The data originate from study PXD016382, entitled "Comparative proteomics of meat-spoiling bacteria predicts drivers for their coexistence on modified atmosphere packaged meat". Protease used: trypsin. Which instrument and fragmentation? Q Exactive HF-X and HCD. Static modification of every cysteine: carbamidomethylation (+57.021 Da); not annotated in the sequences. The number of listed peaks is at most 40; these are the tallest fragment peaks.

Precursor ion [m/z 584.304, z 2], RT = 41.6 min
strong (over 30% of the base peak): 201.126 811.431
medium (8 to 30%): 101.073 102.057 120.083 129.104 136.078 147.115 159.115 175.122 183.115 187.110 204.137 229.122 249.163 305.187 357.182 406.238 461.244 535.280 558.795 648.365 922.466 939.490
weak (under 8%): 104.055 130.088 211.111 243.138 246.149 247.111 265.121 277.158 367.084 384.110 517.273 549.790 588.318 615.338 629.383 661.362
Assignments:
- 147.115: y(1) +K
- 204.137: y(2) +G
- 305.187: y(3) +T
- 406.238: y(4) +T
- 535.280: y(5) +E
- 648.365: y(6) +L
- 811.431: y(7) +Y
- 939.490: y(8) +Q
- 229.122: b(2) +DL
- 357.182: b(3) +Q
- 129.104: y(1)-H2O
- 130.088: y(1)-NH3
- 187.110: y(2)-NH3
- 517.273: y(5)-H2O
- 922.466: y(8)-NH3
- 461.244: y(8)-H2O 2+
- 211.111: b(2)-H2O
- 201.126: a(2)
- 243.138: internal-LE
- 249.163: internal-YL-CO
- 277.158: internal-YL
- 101.073: imm. Q
- 102.057: imm. E
- 136.078: imm. Y
Peptide call: DLQYLETTGK
Reliability: 0.99